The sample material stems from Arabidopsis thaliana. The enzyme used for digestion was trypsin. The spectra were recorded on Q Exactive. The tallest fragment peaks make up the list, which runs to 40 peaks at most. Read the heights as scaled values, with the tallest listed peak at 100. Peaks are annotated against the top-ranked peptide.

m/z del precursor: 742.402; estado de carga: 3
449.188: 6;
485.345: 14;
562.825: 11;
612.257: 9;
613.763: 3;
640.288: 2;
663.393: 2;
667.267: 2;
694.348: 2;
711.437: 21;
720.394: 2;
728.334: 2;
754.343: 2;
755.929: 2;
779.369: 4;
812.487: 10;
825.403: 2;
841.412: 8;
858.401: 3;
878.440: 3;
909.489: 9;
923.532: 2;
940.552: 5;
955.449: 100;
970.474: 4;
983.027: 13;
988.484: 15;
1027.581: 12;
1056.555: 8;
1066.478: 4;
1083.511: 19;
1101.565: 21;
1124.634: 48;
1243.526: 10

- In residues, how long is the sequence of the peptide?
  The peptide has 19 residues.

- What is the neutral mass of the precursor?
  The value is 2224.184 Da, the product of (m/z − 1.00728) and 3.

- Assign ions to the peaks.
  1124.634 y10, 1101.565 b9, 711.437 y6, 988.484 b8, 485.345 y4, 983.027 y17 2+, 1027.581 y9, 562.825 y10 2+, 812.487 y7, 909.489 y16 2+, 1056.555 y18 2+, 940.552 y8, 970.474 b8-H2O, 825.403 b7, 923.532 y8-NH3

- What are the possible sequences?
    IFFSDKSYLPSQTPEPLKK, 0.99

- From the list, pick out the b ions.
  b7, b8 and b9.